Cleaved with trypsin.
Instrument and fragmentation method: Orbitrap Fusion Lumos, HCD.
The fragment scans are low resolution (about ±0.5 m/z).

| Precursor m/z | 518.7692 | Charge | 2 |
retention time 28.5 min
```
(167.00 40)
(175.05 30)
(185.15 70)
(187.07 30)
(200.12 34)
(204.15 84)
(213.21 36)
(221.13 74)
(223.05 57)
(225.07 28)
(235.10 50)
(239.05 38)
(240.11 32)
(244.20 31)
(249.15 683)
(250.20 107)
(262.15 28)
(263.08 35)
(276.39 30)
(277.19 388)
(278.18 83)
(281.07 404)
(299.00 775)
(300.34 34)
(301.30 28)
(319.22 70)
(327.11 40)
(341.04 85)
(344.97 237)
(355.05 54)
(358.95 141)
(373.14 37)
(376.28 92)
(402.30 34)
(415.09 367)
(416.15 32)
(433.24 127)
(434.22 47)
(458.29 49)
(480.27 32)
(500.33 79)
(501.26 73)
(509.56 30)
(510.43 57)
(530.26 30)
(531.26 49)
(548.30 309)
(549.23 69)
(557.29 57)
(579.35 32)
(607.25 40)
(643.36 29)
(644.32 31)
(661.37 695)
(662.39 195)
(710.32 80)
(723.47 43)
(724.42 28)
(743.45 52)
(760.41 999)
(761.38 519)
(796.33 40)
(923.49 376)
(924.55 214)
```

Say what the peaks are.
204.15 [y2+]; 319.22 [y3+]; 433.24 [y4+]; 548.30 [y5+]; 661.37 [y6+]; 760.41 [y7+]; 923.49 [y8+]; 277.19 [b2+]; 376.28 [b3+]; 530.26 [y5-H2O+]; 531.26 [y5-NH3+]; 643.36 [y6-H2O+]; 644.32 [y6-NH3+]; 743.45 [y7-NH3+]; 249.15 [a2+]; 434.22 [y4+ isotope]; 549.23 [y5+ isotope]; 662.39 [y6+ isotope]; 761.38 [y7+ isotope]; 924.55 [y8+ isotope]

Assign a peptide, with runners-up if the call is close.
IYVIDNDGK (0.99)

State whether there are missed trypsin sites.
No site was missed.

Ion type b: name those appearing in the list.
b2 and b3.

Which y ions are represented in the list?
y2, y3, y4, y5, y6, y7 and y8.